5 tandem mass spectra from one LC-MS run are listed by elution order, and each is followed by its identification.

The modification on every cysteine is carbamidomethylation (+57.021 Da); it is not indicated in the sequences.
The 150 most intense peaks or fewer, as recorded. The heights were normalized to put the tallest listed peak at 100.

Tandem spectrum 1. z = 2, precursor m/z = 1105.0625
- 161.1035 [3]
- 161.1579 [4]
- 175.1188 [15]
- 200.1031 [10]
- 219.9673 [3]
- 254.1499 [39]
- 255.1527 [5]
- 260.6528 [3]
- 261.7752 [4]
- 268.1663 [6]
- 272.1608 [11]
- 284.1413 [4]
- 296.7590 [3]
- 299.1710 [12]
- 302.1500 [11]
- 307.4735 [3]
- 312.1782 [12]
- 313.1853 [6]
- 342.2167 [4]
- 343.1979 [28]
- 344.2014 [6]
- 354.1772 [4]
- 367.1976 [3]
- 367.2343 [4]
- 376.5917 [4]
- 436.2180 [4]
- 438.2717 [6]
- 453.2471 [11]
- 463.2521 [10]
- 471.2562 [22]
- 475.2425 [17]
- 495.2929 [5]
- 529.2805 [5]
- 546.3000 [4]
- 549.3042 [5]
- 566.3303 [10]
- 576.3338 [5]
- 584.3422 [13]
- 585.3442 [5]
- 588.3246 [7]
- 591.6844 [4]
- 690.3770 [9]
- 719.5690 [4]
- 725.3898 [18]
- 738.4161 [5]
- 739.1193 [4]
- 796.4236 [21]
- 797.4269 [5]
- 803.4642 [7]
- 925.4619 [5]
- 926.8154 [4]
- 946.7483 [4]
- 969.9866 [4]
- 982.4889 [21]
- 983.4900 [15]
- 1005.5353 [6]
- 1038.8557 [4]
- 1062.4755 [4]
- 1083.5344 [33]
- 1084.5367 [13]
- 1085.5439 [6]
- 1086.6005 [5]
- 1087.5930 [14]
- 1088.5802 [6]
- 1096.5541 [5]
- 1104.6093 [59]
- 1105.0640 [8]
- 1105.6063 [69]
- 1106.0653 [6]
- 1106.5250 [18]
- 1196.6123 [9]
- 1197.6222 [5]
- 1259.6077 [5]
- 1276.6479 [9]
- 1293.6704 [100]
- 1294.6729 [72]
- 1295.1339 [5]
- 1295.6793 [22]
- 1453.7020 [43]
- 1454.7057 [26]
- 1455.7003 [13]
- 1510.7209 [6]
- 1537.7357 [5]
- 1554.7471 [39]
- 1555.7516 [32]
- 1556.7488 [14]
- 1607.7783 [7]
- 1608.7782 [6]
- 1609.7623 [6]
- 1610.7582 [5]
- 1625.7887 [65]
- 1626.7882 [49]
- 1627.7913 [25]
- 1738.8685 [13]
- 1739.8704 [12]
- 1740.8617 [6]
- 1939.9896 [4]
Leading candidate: ATVAQIATCPITGEAHLYHR (almost certain, 99%)
Precursor mass error: -0.2 ppm
Intensity explained: 72%
Protein match: Large ribosomal subunit protein bL32 (rpmF, A5FM90)
Residues: 22-41
What each peak is: 1293.6704 y11, 1294.6729 y11 isotope, 1625.7887 y14, 1626.7882 y14 isotope, 1453.7020 y12, 1554.7471 y13, 254.1499 b3-H2O, 1083.5344 y9, 1555.7516 y13 isotope, 343.1979 b4, 1454.7057 y12 isotope, 1627.7913 y14 2nd isotope, 1295.6793 y11 2nd isotope, 471.2562 b5, 982.4889 y8, 796.4236 y6, 725.3898 y5, 475.2425 y3, 983.4900 y8 isotope, 175.1188 y1, 1556.7488 y13 2nd isotope, 1455.7003 y12 2nd isotope, 1084.5367 y9 isotope, 584.3422 b6, 1738.8685 y15, 312.1782 y2, 1739.8704 y15 isotope, 299.1710 internal VAQ, 453.2471 b5-H2O, 272.1608 b3, 566.3303 b6-H2O, 200.1031 internal AQ, 1276.6479 y11-NH3, 1196.6123 y10, 1105.0640 p^2+, 588.3246 y4, 1607.7783 y14-H2O, 1740.8617 y15 2nd isotope, 344.2014 b4 isotope, 313.1853 internal AQI, 1085.5439 y9 2nd isotope, 1608.7782 y14-H2O isotope, 925.4619 y7, 1537.7357 y13-NH3, 1197.6222 y10 isotope, 255.1527 b3-H2O isotope, 797.4269 y6 isotope, 585.3442 b6 isotope, 738.4161 b8-H2O, 1096.5541 p-NH3^2+

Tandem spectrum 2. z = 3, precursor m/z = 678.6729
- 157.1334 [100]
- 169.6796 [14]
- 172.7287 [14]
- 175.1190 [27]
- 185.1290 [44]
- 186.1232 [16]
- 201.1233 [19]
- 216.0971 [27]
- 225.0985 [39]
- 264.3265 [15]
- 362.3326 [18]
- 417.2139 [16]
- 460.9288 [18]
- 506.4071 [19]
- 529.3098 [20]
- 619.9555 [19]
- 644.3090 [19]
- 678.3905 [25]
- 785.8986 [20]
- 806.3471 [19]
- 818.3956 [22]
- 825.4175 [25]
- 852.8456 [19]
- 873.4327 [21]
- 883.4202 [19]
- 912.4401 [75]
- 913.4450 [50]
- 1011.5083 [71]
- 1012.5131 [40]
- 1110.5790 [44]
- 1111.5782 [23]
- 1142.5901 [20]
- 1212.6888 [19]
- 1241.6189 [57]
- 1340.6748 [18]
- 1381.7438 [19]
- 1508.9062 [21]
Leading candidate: ALSQFM[Oxidation]VMVVSSNSKFDK (highly likely, 90%)
Precursor mass error: +0.3 ppm
Intensity explained: 57%
Protein match: Cytochrome-c peroxidase (Fjoh_5007, A5F9V9)
Residues: 179-196
What each peak is: 157.1334 a2, 912.4401 y8, 1011.5083 y9, 1241.6189 y11, 913.4450 y8 isotope, 1110.5790 y10, 185.1290 b2, 1012.5131 y9 isotope, 216.0971 internal SQ, 825.4175 y7, 1111.5782 y10 isotope, 201.1233 internal LS, 1340.6748 y12, 417.2139 internal MVVS

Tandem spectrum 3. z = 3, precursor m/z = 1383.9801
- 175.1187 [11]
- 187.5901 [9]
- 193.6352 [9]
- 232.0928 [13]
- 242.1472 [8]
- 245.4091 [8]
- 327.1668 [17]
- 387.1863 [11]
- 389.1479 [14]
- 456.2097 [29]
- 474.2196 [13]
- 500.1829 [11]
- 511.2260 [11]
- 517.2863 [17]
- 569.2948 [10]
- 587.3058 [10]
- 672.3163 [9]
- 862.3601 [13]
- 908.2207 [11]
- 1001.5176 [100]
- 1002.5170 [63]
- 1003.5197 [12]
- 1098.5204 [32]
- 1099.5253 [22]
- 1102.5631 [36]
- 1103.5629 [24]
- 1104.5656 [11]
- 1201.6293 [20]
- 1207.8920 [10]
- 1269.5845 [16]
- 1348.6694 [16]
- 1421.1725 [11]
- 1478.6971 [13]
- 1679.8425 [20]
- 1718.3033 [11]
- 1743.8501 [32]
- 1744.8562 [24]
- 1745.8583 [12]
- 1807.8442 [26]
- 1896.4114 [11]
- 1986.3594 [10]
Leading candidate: SGSIEICDLVGNPVTNSHAYLDPNTM[Oxidation]M[Oxidation]VTPSAASAGWVR (highly likely, 90%)
Precursor mass error: -1.4 ppm
Intensity explained: 70%
Protein match: Chitinase ChiA (chiA, A5FB63)
Residues: 357-395
What each peak is: 1001.5176 y10, 1002.5170 y10 isotope, 1102.5631 y11, 1743.8501 y17-CH4SO, 456.2097 b5-H2O, 1807.8442 y17, 1744.8562 y17-CH4SO isotope, 1103.5629 y11 isotope, 1201.6293 y12, 517.2863 y4, 327.1668 b4-H2O, 1348.6694 y13, 389.1479 internal ICD, 862.3601 b8, 474.2196 b5, 232.0928 b3, 1745.8583 y17-CH4SO 2nd isotope, 1003.5197 y10 2nd isotope, 387.1863 internal GSIE, 1104.5656 y11 2nd isotope, 175.1187 y1, 569.2948 b6-H2O, 587.3058 b6

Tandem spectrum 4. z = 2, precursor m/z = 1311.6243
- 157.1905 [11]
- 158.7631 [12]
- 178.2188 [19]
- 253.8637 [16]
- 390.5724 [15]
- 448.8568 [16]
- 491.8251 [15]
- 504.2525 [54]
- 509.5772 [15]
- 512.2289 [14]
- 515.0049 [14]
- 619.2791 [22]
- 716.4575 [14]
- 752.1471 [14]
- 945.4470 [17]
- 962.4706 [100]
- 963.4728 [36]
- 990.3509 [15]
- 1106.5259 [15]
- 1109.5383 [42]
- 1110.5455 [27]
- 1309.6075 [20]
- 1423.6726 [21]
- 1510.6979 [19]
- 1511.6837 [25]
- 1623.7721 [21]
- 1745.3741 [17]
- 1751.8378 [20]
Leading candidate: EGVNEGTLAQLSNAEFPFVDQSNR (highly likely, 90%)
Precursor mass error: -0.7 ppm
Intensity explained: 62%
Protein match: Uncharacterized protein (Fjoh_0601, A5FMD1)
Residues: 837-860
What each peak is: 962.4706 y8, 504.2525 y4, 1109.5383 y9, 963.4728 y8 isotope, 1110.5455 y9 isotope, 619.2791 y5, 1423.6726 y12, 1623.7721 y14, 1751.8378 y15, 1309.6075 y11, 1510.6979 y13, 945.4470 y8-NH3

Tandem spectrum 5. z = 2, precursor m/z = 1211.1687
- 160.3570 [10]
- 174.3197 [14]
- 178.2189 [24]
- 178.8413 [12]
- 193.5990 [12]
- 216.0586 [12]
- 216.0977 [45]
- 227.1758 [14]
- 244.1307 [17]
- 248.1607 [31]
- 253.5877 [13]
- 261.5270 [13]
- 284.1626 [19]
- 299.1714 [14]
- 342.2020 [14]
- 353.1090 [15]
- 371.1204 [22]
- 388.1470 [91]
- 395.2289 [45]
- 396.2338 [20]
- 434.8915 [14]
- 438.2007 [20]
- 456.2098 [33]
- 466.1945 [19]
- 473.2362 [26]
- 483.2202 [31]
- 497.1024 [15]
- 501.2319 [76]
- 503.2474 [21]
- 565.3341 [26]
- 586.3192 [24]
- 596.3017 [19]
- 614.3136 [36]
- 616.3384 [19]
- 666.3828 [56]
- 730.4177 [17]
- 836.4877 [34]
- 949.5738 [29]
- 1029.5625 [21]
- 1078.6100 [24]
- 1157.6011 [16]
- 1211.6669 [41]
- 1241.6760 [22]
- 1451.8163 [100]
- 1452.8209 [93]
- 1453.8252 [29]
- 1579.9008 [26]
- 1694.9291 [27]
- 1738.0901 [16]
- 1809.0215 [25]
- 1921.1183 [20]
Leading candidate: SQGDIILDKPLYELGITGIFTK (almost certain, 99%)
Precursor mass error: +1.1 ppm
Intensity explained: 72%
Protein match: Hydroxymethylbilane synthase (Fjoh_0944, A5FLE5)
Residues: 41-62
What each peak is: 1451.8163 y13, 1452.8209 y13 isotope, 388.1470 b4, 501.2319 b5, 666.3828 y6, 216.0977 b2, 395.2289 y3, 614.3136 b6, 836.4877 y8, 248.1607 y2, 483.2202 b5-H2O, 949.5738 y9, 1453.8252 y13 2nd isotope, 1694.9291 y15, 473.2362 a5, 565.3341 y5, 1579.9008 y14, 1078.6100 y10, 586.3192 a6, 371.1204 b4-NH3, 1241.6760 y11, 503.2474 internal PLYE, 1921.1183 y17, 396.2338 y3 isotope, 616.3384 internal PLYEL, 596.3017 b6-H2O, 244.1307 internal DK, 342.2020 internal DII, 227.1758 internal II

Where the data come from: Sample species: Flavobacterium johnsoniae UW101. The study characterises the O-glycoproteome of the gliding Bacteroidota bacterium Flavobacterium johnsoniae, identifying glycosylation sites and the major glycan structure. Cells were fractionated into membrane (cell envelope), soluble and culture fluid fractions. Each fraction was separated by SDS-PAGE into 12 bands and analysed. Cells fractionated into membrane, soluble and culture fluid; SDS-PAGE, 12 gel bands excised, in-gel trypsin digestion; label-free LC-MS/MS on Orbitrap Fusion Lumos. Sample conditions: strain: UW101; extract: SDS-PAGE gel bands, trypsin digest. Digestion was done with trypsin. Instrument used: Orbitrap Fusion Lumos.